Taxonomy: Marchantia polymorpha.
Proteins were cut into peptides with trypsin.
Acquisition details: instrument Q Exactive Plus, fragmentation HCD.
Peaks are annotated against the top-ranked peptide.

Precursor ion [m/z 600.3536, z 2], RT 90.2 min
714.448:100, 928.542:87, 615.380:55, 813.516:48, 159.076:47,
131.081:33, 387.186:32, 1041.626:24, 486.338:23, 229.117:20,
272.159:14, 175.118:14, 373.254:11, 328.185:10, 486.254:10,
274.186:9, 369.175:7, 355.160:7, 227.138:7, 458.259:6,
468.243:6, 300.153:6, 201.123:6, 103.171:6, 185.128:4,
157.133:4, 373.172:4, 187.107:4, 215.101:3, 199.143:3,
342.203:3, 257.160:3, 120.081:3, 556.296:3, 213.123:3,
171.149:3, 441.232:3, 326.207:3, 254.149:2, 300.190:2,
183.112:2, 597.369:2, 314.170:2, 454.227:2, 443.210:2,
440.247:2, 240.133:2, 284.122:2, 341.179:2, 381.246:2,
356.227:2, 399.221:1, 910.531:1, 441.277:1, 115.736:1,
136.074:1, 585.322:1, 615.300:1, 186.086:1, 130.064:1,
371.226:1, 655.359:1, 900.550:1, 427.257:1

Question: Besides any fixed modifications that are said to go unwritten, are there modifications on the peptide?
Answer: None.

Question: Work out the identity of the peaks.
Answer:
175.118: y1
274.186: y2
373.254: y3
486.338: y4
615.380: y5
714.448: y6
813.516: y7
928.542: y8
1041.626: y9
159.076: b2
272.159: b3
387.186: b4
486.254: b5
585.322: b6
257.160: y2-NH3
356.227: y3-NH3
597.369: y5-H2O
910.531: y8-H2O
254.149: b3-H2O
369.175: b4-H2O
468.243: b5-H2O
131.081: a2
458.259: a5
157.133: internal AL-CO
171.149: internal VV-CO
185.128: internal AL
187.107: internal DV-CO
199.143: internal VV
201.123: internal LD-CO
215.101: internal DV
229.117: internal LD
300.153: internal ALD
314.170: internal DVV
328.185: internal LDV
342.203: internal VEL
399.221: internal ALDV
427.257: internal LDVV
443.210: internal DVVE

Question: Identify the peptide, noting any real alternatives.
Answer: SALDVVELVVR
Reliability: near certain

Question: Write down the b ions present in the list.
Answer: b2, b3, b4, b5 and b6.

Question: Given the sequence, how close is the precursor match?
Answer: Taking 600.3533 as the calculated m/z, the error equals +0.4 ppm.

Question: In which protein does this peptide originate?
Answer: beta-aspartyl-peptidase (AXG93_1474s1070, A0A176WBQ3), residues 47 to 57.